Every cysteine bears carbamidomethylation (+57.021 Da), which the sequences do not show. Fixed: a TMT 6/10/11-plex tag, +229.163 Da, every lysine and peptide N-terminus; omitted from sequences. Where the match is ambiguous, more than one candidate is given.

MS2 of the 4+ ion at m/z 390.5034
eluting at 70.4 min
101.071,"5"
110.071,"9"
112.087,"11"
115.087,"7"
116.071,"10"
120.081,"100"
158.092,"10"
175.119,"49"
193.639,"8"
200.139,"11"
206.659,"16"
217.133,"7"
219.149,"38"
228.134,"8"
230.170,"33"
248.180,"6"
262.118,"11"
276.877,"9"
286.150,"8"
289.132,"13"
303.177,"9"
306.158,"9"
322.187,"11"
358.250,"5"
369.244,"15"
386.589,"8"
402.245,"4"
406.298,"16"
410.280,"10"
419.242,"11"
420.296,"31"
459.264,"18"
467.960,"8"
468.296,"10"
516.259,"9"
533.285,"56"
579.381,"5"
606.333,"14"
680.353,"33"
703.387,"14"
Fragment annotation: y1 = 175.119 | y2 = 303.177 | y3 = 402.245 | y4 = 459.264 | y5 = 606.333 | y6 = 703.387 | b1^2 = 193.639 | b6^2 = 579.381 | b6^3 = 386.589 | y1-NH3 = 158.092 | y2-NH3 = 286.150 | b3-NH3^2 = 420.296 | VQ-CO internal = 200.139 | VQ internal = 228.134 | immonium Q = 101.071 | immonium R-NH3 = 112.087 | immonium F = 120.081 | tag ion = 230.170
Candidate sequences:
1. RLKPFGVQR (prob. 99%)
Intensity explained: 52% | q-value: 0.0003 | From protein: Glyoxylate reductase/hydroxypyruvate reductase (Grhpr, Q91Z53) | Organism: Mus musculus

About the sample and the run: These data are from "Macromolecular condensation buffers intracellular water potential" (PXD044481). Sample: Mus musculus. Conditions of this sample: material: primary lung fibroblasts; tmt channels: control, hypoosmotic, hyperosmotic, low temperature, high temperature (duplicates) mixed in one run. The protease here was trypsin. Precursors were fragmented using HCD; instrument: Q Exactive.